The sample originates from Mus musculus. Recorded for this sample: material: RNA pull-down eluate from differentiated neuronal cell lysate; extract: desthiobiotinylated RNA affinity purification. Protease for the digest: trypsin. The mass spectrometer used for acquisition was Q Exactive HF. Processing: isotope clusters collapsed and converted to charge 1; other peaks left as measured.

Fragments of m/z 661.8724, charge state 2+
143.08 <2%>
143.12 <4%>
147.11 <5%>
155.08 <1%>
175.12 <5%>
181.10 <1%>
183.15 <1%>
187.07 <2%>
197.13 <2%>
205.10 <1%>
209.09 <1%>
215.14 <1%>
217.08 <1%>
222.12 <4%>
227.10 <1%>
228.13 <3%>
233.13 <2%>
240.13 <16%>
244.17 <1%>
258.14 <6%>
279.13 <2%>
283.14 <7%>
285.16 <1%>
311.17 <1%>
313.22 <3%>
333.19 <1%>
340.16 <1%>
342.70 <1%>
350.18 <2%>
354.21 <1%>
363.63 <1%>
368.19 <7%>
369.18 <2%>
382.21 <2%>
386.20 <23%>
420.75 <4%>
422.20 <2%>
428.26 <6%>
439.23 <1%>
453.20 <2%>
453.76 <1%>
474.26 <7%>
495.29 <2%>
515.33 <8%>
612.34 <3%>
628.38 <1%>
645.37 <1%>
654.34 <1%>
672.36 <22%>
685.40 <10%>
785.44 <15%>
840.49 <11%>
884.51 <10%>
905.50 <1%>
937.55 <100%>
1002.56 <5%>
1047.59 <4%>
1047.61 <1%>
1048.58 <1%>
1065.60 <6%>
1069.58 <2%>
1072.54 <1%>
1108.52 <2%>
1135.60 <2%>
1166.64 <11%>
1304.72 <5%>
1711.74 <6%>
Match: VGPGQVLPTPTEK, 99%
Modifications: none; Chemical formula: C59H99N15O19; Share of listed intensity explained: 28%; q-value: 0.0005; Stretches of unproven order: P8-T9, P10-T11
Fragment ions:
147.11  y1
258.14  y2-18
283.14  int. PGQ
285.16  int. GQV
311.17  b4
340.16  int. GPGQ
382.21  int. PGQV
422.20  b5-17
439.23  b5
474.26  y4
495.29  int. PGQVL
612.34  y12^2
654.34  y6-18
672.36  y6
785.44  y7
884.51  y8
1047.59  b11
1069.58  y10
1166.64  y11